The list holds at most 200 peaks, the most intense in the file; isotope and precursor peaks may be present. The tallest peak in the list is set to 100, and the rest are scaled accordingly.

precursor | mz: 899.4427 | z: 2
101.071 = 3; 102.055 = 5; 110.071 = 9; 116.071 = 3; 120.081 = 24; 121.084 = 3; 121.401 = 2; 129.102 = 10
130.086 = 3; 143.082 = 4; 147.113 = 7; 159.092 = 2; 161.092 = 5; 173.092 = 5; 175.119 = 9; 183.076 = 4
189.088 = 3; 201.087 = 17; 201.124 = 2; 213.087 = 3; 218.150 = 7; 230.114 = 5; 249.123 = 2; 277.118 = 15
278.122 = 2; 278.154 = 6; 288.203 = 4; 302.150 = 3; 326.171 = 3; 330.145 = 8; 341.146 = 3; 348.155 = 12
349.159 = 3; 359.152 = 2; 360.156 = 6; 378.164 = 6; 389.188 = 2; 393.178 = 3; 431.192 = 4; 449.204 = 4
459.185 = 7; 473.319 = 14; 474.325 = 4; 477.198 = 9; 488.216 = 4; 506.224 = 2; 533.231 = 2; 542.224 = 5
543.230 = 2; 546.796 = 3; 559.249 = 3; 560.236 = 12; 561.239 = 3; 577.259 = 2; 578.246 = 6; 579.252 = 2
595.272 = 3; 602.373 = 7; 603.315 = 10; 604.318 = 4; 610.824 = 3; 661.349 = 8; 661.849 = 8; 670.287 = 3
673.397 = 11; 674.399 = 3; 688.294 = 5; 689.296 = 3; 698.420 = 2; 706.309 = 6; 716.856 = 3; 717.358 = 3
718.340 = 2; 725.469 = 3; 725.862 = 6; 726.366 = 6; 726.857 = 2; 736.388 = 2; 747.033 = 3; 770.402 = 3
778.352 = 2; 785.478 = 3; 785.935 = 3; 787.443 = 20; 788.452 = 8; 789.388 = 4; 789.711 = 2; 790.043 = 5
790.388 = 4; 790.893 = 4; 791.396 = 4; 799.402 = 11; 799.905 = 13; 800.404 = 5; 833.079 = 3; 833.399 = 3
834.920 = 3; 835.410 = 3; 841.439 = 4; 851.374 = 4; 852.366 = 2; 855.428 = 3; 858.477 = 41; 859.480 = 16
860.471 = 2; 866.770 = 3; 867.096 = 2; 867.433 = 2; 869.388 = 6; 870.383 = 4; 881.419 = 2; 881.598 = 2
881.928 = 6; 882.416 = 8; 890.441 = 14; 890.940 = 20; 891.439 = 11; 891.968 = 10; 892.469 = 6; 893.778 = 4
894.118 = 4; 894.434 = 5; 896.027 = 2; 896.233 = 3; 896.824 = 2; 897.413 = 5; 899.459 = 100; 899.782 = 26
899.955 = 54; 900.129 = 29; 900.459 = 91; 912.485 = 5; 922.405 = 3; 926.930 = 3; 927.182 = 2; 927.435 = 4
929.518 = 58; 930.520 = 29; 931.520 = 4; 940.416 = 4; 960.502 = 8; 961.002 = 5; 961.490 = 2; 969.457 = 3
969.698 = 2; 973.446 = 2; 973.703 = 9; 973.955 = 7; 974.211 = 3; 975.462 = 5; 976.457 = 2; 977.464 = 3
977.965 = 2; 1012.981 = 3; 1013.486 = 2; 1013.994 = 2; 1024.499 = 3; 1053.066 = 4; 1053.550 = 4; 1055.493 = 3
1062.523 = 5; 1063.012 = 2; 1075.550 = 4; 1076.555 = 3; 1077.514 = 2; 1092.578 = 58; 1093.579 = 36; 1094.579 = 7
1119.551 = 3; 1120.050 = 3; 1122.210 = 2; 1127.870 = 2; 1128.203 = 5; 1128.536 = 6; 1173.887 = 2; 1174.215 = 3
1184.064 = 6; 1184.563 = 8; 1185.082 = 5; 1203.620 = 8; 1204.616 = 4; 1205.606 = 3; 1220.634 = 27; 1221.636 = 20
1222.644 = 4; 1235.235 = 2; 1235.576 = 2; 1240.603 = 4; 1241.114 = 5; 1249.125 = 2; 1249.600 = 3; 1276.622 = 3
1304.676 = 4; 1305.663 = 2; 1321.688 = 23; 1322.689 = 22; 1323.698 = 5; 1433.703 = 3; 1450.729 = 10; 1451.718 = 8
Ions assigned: 175.119 y1; 288.203 y2; 473.319 y4; 673.397 y6; 787.443 y7; 858.477 y8; 929.518 y9; 1092.578 y10; 546.796 y10²⁺; 1220.634 y11; 610.824 y11²⁺; 1321.688 y12; 661.349 y12²⁺; 1450.729 y13; 725.862 y13²⁺; 799.402 y14²⁺; 834.920 y15²⁺; 201.087 b2; 348.155 b3; 477.198 b4; 578.246 b5; 706.309 b6; 912.485 y9-NH3; 1075.550 y10-NH3; 1203.620 y11-NH3; 1433.703 y13-NH3; 716.856 y13-H2O²⁺; 717.358 y13-NH3²⁺; 183.076 b2-H2O; 330.145 b3-H2O; 459.185 b4-H2O; 560.236 b5-H2O; 688.294 b6-H2O; 102.055 a1; 173.092 a2; 449.204 a4; 890.441 precursor-H2O²⁺; 143.082 internal AA; 230.114 internal TQ; 249.123 internal FE-CO; 277.118 internal FE; 360.156 internal FET-H2O; 378.164 internal FET; 393.178 internal TQY; 506.224 internal FETQ; 101.071 imm(Q); 120.081 imm(F); 121.084 imm(F) isotope; 278.122 internal FE isotope; 349.159 b3 isotope; 474.325 y4 isotope; 561.239 b5-H2O isotope; 579.252 b5 isotope; 661.849 y12²⁺ isotope; 674.399 y6 isotope; 689.296 b6-H2O isotope; 726.366 y13²⁺ isotope; 788.452 y7 isotope; 799.905 y14²⁺ isotope; 800.404 y14²⁺ 2nd isotope; 859.480 y8 isotope; 890.940 precursor-H2O²⁺ isotope; 891.439 precursor-H2O²⁺ 2nd isotope; 930.520 y9 isotope; 931.520 y9 2nd isotope; 1076.555 y10-NH3 isotope; 1093.579 y10 isotope; 1094.579 y10 2nd isotope; 1204.616 y11-NH3 isotope; 1221.636 y11 isotope; 1222.644 y11 2nd isotope; 1322.689 y12 isotope; 1323.698 y12 2nd isotope
What it could be:
  EAFETQYAANAEGKLR, probability 0.99
Mods: none | Monoisotopic mass: 1796.8693 Da | Bond coverage: 13 of 15 | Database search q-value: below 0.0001 | Source protein: Uncharacterized protein (Amuc_2112, B2UPP3) | Residues: 78-93 | Protein's organism: Akkermansia muciniphila | Measured neutral mass: 1796.871 Da | Order not shown by the fragments: A11-E12, G13-K14

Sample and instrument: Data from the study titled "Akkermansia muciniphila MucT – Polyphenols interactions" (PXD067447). Sample origin: Akkermansia muciniphila ATCC BAA-835. Sample details: strain: MucT (ATCC BAA-835); material: cells; medium: basal medium; treatment: vehicle control; time: 12 h. Digested with trypsin. The measurements used Orbitrap Exploris 480 as the mass spectrometer and HCD for fragmentation.